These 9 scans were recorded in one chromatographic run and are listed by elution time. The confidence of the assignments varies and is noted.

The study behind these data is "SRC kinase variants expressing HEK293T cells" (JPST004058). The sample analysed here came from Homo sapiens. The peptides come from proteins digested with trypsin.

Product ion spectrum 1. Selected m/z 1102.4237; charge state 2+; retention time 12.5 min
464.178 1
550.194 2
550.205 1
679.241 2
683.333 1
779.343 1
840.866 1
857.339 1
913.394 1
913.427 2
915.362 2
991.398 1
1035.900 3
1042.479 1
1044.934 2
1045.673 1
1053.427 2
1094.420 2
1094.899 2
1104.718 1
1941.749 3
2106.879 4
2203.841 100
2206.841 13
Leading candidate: KPAQEETEETS(+79.97)SQESAEED
Reliability: 35%
Other contenders: KPAQEETEET(+79.97)SSQESAEED, probability 25%; KPAQEETEETSS(+79.97)QESAEED, probability 25%
These differ only in where the modification sits.
Assigned peaks (best match): 550.194 is y(5)+; 679.241 is y(6)+ +E; 683.333 is b(6)+; 913.427 is b(8)+ +TE; 1042.479 is b(9)+ +E; 1941.749 is b(17)+; 1035.900 is b(18)++ +E; 1053.427 is precursor-H3PO4++; 2203.841 is precursor+

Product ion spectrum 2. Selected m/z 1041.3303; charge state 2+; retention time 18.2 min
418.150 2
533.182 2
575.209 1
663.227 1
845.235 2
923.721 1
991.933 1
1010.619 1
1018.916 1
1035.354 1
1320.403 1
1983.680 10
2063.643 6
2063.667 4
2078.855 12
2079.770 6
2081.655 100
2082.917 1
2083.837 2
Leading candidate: FNDS(+79.97)EGDDTEETEDY(+79.97)R
Reliability: 75%
Other contenders: FNDSEGDDTEET(+79.97)EDY(+79.97)R, probability 5%; FNDSEGDDT(+79.97)EETEDY(+79.97)R, probability 5%
These differ only in where the modification sits.
Assigned peaks (best match): 418.150 is y(2)+ +Y(+79.97)R; 533.182 is y(3)+ +D; 845.235 is b(7)+; 575.209 is b(5)-H3PO4+; 2081.655 is precursor+

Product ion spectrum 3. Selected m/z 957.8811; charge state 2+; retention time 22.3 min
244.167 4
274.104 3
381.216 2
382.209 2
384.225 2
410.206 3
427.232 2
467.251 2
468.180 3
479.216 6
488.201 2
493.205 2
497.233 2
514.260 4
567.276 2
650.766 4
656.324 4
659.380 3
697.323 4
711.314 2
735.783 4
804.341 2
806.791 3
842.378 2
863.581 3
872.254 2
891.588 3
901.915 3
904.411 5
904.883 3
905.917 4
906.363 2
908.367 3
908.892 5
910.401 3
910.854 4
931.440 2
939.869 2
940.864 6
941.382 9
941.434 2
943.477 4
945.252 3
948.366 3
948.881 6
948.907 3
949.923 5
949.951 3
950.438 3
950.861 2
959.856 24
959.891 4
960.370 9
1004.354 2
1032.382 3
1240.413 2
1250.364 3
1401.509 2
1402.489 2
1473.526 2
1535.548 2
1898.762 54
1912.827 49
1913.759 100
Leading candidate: QGQISSNY(+79.97)DDAM(+15.99)QFSK
Reliability: 60%
Other contenders: QGQISS(+79.97)NYDDAM(+15.99)QFSK, probability 30%
These differ only in where the modification sits.
Assigned peaks (best match): 381.216 is y(3)+ +FSK; 842.378 is y(7)+; 1401.509 is y(11)+; 427.232 is b(4)+; 514.260 is b(5)+ +S; 410.206 is b(4)-NH3+; 497.233 is b(5)-NH3+; 697.323 is b(7)-H2O+; 908.892 is precursor-H3PO4++; 948.881 is precursor-H2O++

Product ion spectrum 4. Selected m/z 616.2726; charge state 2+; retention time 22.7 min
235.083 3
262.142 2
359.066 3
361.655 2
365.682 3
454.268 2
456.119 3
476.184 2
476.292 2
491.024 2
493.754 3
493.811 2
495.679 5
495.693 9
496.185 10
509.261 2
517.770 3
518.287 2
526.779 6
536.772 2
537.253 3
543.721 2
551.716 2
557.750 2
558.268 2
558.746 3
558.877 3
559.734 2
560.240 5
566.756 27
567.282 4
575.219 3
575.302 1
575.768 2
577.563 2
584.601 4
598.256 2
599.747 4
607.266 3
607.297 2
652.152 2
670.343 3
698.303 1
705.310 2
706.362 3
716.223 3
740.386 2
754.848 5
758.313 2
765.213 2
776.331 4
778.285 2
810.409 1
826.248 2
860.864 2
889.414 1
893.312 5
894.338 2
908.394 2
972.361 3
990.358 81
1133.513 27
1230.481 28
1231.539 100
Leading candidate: LKPDY(+79.97)WSDK
Reliability: 99%
Mods: phosphorylation on Y5 | Matched intensity: 48% | Bond coverage: 5 of 8 | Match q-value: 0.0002
Assigned peaks: 262.142 is y(2)+ +DK; 778.285 is y(5)+ +Y(+79.97)WS; 893.312 is y(6)+ +D; 990.358 is y(7)+ +P; 559.734 is y(8)++ +K; 454.268 is b(4)+; 972.361 is y(7)-H2O+; 567.282 is precursor-H3PO4++; 607.266 is precursor-H2O++; 1231.539 is precursor+; 456.119 is int(PDY(+79.97))

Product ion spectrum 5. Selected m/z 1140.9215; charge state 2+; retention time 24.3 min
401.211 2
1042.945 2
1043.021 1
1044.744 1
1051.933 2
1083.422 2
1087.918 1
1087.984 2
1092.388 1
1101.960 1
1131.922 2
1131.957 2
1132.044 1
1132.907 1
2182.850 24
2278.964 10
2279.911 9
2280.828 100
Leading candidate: unknown

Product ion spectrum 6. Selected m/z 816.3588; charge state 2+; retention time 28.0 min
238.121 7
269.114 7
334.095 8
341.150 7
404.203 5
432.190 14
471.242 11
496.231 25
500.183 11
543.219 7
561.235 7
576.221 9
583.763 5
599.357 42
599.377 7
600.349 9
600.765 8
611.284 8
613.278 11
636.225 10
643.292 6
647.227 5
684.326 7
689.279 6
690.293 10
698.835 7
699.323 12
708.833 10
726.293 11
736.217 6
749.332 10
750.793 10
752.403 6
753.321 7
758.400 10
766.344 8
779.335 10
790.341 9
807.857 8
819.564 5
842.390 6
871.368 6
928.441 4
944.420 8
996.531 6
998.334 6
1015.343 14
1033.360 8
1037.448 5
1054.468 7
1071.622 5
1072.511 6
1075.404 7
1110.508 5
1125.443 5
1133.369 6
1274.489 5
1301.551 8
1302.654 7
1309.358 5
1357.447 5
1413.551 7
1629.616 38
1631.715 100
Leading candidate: GC(+57.02)LTEQTY(+79.97)PEVVR
Reliability: 90%
Mods: carbamidomethylation on C2 and phosphorylation on Y8 | Matched intensity: 40% | Bond coverage: 5 of 12 | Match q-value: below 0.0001
Assigned peaks: 599.357 is y(5)+; 842.390 is y(6)+ +Y(+79.97); 600.765 is y(9)++ +EQT; 432.190 is b(4)+; 561.235 is b(5)+ +E; 689.279 is b(6)+ +Q; 790.341 is b(7)+ +T; 1033.360 is b(8)+ +Y(+79.97); 1054.468 is y(8)-NH3+; 698.835 is y(11)-H2O++; 699.323 is y(11)-NH3++; 779.335 is y(12)-NH3++; 543.219 is b(5)-H2O+; 1015.343 is b(8)-H2O+; 807.857 is precursor-NH3++; 1631.715 is precursor+

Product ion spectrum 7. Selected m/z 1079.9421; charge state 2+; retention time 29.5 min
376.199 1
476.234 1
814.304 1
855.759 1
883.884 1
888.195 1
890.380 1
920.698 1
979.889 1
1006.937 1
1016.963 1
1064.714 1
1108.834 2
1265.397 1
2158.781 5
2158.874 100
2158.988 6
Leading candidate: RFPTDY(+79.97)ASTSEDEFGSNR
Reliability: 20%
Other contenders: RFPTDYAS(+79.97)TSEDEFGSNR, probability 10%; RFPTDYASTS(+79.97)EDEFGSNR, probability 10%; RFPTDYAST(+79.97)SEDEFGSNR, probability 5%
These differ only in where the modification sits.
Assigned peaks (best match): 376.199 is y(3)+ +SNR; 2158.874 is precursor+

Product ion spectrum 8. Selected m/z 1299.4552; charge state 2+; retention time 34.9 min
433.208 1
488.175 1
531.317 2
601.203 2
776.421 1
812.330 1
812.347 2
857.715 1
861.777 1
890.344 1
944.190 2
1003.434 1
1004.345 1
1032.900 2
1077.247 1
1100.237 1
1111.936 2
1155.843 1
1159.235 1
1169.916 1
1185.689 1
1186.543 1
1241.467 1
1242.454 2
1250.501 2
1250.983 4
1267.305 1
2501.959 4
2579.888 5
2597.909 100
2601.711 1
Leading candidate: EMDESLANLS(+79.97)EDEY(+79.97)YSEEER
Reliability: 40%
Assigned peaks: 433.208 is y(3)+ +EER; 812.347 is y(6)+ +YSE; 890.344 is b(8)+; 1003.434 is b(9)+ +L; 2597.909 is precursor+

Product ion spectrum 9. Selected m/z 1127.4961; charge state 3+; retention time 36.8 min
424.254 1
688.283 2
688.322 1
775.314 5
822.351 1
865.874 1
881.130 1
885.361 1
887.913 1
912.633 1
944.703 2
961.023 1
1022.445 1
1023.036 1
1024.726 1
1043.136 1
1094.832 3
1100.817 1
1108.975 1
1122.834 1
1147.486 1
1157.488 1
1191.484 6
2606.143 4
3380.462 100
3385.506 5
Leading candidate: DISEGGESPVVQSDEEEVQVDTALATS(+79.97)HTDR
Reliability: 20%
Other contenders: DISEGGESPVVQSDEEEVQVDTALAT(+79.97)SHTDR, probability 10%; DISEGGESPVVQSDEEEVQVDTALATSHT(+79.97)DR, probability 10%; DISEGGESPVVQS(+79.97)DEEEVQVDTALATSHTDR, probability 10%
These differ only in where the modification sits.
Assigned peaks (best match): 2606.143 is y(23)+; 1022.445 is y(28)+++; 688.283 is b(7)+; 775.314 is b(8)+ +S; 1147.486 is y(20)-NH3++; 1094.832 is precursor-H3PO4+++; 3380.462 is precursor+